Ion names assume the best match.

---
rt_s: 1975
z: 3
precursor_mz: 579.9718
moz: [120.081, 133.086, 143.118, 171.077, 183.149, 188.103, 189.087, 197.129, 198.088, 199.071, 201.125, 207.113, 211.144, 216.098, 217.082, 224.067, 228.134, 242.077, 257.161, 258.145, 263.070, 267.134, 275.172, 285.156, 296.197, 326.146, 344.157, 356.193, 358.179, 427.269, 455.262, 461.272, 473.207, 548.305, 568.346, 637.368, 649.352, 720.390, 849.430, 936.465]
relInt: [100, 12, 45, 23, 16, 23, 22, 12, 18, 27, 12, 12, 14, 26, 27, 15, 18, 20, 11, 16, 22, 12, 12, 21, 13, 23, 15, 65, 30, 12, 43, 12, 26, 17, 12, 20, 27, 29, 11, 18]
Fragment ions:
275.172	y2+
461.272	y4+
548.305	y5+
649.352	y6+
720.390	y7+
849.430	y8+
936.465	y9+
228.134	b2+
285.156	b3+
356.193	b4+
455.262	b5+
568.346	b6+
258.145	y2-NH3+
637.368	b7-H2O+
143.118	a1+
257.161	a3+
427.269	a5+
171.077	int(TS-H2O)
189.087	int(TS)
199.071	int(SE-H2O)
201.125	int(LS)
217.082	int(SE)
120.081	imm(F)
Possible peptides:
* [+57.0215]-LGGAVLSFSEATSSVQK (likely)
Precursor neutral mass: 1736.894 Da

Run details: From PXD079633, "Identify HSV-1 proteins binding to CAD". Material from Homo sapiens was analysed. Recorded for this sample: strain: HEK293T; material: cell lysate; genotype: overexpression of Flag-tagged CAD; treatment: HSV-1 infection. Proteins were proteolysed with trypsin. Setup: Q Exactive, HCD.